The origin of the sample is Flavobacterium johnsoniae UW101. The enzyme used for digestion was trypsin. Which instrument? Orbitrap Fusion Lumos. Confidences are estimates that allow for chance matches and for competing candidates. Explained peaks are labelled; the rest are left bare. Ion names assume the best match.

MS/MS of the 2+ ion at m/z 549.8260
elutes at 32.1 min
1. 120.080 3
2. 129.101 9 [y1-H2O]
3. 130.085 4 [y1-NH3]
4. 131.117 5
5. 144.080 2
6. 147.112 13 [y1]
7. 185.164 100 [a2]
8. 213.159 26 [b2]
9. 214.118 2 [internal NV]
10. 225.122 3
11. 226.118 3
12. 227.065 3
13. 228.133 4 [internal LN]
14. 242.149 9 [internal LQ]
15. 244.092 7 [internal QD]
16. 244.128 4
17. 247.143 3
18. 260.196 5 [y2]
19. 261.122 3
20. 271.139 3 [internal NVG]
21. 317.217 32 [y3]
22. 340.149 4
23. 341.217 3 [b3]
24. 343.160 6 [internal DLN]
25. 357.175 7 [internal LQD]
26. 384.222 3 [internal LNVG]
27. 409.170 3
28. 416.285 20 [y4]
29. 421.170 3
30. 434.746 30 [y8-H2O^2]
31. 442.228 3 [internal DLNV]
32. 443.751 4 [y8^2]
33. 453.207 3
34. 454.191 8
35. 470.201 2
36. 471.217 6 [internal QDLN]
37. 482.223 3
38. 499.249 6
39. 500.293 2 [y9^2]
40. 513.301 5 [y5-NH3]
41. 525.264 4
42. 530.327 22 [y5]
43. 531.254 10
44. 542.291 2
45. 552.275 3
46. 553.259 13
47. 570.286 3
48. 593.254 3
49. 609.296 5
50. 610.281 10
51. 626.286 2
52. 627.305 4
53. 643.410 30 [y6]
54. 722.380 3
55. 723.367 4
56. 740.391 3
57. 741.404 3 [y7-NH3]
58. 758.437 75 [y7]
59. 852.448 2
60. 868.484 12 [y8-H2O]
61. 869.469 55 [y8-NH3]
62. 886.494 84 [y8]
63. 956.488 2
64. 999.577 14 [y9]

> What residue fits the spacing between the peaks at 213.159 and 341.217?
Observed difference: 128.058. Matching residue: glutamine (Q). Residue mass: 128.059.

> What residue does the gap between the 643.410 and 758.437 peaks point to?
The peaks are 115.027 apart, matching aspartate (D) with residue mass 115.027.

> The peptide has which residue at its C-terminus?
Lysine (K).

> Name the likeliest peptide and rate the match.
{"VLQDLNVGIK": "99%"}

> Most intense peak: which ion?
You are looking at a2 at m/z 185.164, which corresponds to the first 2 residues (VL), charge 1+, minus CO.